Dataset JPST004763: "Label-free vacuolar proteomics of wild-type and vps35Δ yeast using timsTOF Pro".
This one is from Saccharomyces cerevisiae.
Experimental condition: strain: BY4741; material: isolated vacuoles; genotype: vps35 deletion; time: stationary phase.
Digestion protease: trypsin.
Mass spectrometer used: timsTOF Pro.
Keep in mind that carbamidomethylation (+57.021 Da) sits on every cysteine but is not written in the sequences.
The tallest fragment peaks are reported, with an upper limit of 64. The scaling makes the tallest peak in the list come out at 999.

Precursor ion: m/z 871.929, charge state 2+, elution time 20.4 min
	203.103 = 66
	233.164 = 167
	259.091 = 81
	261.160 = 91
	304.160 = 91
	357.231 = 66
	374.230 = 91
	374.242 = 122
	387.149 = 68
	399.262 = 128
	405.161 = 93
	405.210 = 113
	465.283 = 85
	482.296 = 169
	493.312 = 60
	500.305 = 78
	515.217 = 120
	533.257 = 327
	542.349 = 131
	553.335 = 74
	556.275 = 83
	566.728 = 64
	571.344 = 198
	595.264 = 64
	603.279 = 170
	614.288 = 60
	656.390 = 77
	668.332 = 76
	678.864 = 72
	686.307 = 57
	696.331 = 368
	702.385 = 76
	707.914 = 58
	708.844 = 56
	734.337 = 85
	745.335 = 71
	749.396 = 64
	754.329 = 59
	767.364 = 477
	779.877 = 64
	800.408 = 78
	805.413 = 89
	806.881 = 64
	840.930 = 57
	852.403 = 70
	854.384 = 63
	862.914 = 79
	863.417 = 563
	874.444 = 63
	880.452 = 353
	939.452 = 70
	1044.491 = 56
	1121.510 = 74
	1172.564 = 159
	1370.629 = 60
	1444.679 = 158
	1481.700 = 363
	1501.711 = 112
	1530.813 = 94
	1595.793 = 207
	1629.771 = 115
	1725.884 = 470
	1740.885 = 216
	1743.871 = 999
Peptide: IFLFTDDSGTIKQEE - almost certain
PTMs: none
Monoisotopic mass: 1741.8410 Da
Intensity explained: 24%
Bond coverage: 9 of 14
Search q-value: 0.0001
Protein: DNA damage-binding protein CMR1 (CMR1, Q12510)
Observed mass: 1741.843 Da
Stretches of unproven order: F4-T5, G9-I11, Q13-E14
Fragment ions:
	203.103 = 66 = none
	233.164 = 167 = a2
	259.091 = 81 = y2-H2O
	261.160 = 91 = b2
	304.160 = 91 = none
	357.231 = 66 = none
	374.230 = 91 = none
	374.242 = 122 = b3
	387.149 = 68 = y3-H2O
	399.262 = 128 = none
	405.161 = 93 = y3
	405.210 = 113 = none
	465.283 = 85 = none
	482.296 = 169 = none
	493.312 = 60 = none
	500.305 = 78 = none
	515.217 = 120 = none
	533.257 = 327 = y4
	542.349 = 131 = none
	553.335 = 74 = none
	556.275 = 83 = none
	566.728 = 64 = none
	571.344 = 198 = none
	595.264 = 64 = none
	603.279 = 170 = none
	614.288 = 60 = none
	656.390 = 77 = none
	668.332 = 76 = none
	678.864 = 72 = none
	686.307 = 57 = none
	696.331 = 368 = none
	702.385 = 76 = none
	707.914 = 58 = none
	708.844 = 56 = none
	734.337 = 85 = none
	745.335 = 71 = none
	749.396 = 64 = none
	754.329 = 59 = none
	767.364 = 477 = none
	779.877 = 64 = none
	800.408 = 78 = none
	805.413 = 89 = none
	806.881 = 64 = y14-NH3²⁺
	840.930 = 57 = none
	852.403 = 70 = b7
	854.384 = 63 = none
	862.914 = 79 = precursor-H2O²⁺
	863.417 = 563 = precursor-NH3²⁺
	874.444 = 63 = none
	880.452 = 353 = none
	939.452 = 70 = b8
	1044.491 = 56 = none
	1121.510 = 74 = y10
	1172.564 = 159 = none
	1370.629 = 60 = none
	1444.679 = 158 = none
	1481.700 = 363 = none
	1501.711 = 112 = none
	1530.813 = 94 = none
	1595.793 = 207 = b14
	1629.771 = 115 = y14
	1725.884 = 470 = none
	1740.885 = 216 = none
	1743.871 = 999 = none